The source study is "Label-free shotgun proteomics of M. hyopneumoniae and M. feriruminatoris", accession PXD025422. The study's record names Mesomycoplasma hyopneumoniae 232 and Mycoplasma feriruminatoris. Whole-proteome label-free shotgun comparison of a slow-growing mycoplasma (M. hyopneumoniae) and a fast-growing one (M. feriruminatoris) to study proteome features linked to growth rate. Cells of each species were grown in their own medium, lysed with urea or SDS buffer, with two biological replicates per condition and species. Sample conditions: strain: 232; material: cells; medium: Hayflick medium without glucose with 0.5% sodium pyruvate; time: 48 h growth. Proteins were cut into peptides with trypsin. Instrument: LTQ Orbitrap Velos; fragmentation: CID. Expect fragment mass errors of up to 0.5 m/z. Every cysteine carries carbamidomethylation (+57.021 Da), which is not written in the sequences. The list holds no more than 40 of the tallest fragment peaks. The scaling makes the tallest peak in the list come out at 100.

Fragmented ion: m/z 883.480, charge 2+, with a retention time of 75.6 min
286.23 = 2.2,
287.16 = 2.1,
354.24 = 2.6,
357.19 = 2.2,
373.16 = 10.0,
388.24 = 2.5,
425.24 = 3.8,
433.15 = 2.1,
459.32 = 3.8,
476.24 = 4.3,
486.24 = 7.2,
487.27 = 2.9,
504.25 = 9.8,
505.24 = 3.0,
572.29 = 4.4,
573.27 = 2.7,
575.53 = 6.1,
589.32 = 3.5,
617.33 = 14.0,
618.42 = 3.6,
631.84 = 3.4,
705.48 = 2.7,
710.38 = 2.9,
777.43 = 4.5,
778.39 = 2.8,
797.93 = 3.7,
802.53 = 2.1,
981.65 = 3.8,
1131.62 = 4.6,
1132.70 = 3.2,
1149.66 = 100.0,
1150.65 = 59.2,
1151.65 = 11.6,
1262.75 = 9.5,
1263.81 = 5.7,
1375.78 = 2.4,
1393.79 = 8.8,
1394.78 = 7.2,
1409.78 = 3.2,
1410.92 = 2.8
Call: GDLAFIPAGTIHSIPEK
Confidence in the match: 0.99
Elemental formula: C81H128N20O24
Calculated monoisotopic mass: 1764.9410 Da
Matched intensity: 81%
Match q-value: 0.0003
From protein: Mannnose-6 phosphate isomerase (pmi, Q600G3)
Location: 159-175
Precursor neutral mass: 1764.945 Da
Residues the ladder does not order: G1-L3, P7-A8, G9-I11, H12-I14, P15-K17
Explained peaks:
286.23 = 2.2 = b3,
287.16 = 2.1 = unassigned,
354.24 = 2.6 = unassigned,
357.19 = 2.2 = b4,
373.16 = 10.0 = y3,
388.24 = 2.5 = unassigned,
425.24 = 3.8 = unassigned,
433.15 = 2.1 = unassigned,
459.32 = 3.8 = unassigned,
476.24 = 4.3 = a5,
486.24 = 7.2 = unassigned,
487.27 = 2.9 = unassigned,
504.25 = 9.8 = b5,
505.24 = 3.0 = b5+i,
572.29 = 4.4 = unassigned,
573.27 = 2.7 = unassigned,
575.53 = 6.1 = y11²⁺,
589.32 = 3.5 = a6,
617.33 = 14.0 = b6,
618.42 = 3.6 = b6+i,
631.84 = 3.4 = unassigned,
705.48 = 2.7 = y13²⁺,
710.38 = 2.9 = y6,
777.43 = 4.5 = unassigned,
778.39 = 2.8 = unassigned,
797.93 = 3.7 = unassigned,
802.53 = 2.1 = unassigned,
981.65 = 3.8 = y9,
1131.62 = 4.6 = y11-H2O,
1132.70 = 3.2 = unassigned,
1149.66 = 100.0 = y11,
1150.65 = 59.2 = y11+i,
1151.65 = 11.6 = unassigned,
1262.75 = 9.5 = y12,
1263.81 = 5.7 = y12+i,
1375.78 = 2.4 = b14-H2O,
1393.79 = 8.8 = b14,
1394.78 = 7.2 = b14+i,
1409.78 = 3.2 = y13,
1410.92 = 2.8 = y13+i